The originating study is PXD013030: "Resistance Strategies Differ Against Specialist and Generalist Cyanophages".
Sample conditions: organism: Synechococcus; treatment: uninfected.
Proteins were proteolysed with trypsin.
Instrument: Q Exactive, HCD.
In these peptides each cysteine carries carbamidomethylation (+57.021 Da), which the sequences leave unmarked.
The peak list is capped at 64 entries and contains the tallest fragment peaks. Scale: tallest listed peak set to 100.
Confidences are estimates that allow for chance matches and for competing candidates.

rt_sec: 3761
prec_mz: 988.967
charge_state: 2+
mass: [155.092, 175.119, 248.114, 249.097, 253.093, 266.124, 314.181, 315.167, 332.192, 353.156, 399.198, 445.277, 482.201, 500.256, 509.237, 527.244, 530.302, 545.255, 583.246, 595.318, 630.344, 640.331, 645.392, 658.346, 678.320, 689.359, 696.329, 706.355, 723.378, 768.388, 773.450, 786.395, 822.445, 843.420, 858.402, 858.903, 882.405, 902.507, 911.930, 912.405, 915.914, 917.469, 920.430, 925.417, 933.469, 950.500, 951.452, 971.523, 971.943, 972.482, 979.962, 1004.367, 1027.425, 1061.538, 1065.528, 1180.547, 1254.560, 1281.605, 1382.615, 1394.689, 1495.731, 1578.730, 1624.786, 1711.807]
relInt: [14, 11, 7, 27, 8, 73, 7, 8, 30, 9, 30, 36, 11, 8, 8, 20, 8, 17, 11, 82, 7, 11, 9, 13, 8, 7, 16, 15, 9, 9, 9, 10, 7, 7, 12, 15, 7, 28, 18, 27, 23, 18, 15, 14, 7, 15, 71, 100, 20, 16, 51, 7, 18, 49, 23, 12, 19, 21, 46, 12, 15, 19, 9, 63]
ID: HQSETLTDDQVQPVHDK
ID confidence: 99%
Mods: none | Monoisotopic mass: 1975.9235 Da | Backbone bonds with an ion: 15 of 16 | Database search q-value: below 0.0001 | Neutral mass: 1975.919 Da
Assigned peaks:
mz,ion
399.198,y3
595.318,y5
723.378,y6
822.445,y7
950.500,y8
1065.528,y9
1180.547,y10
1281.605,y11
1394.689,y12
1495.731,y13
1624.786,y14
1711.807,y15
920.430,y16^2
266.124,b2
353.156,b3
482.201,b4
583.246,b5
696.329,b6
912.405,b8
1027.425,b9
1254.560,b11
1382.615,b12
1578.730,b14
858.402,b15^2
915.914,b16^2
706.355,y6-NH3
933.469,y8-NH3
911.930,y16-NH3^2
248.114,b2-H2O
249.097,b2-NH3
678.320,b6-H2O
979.962,p-H2O^2
253.093,internal-HD
858.903,b15^2 iso1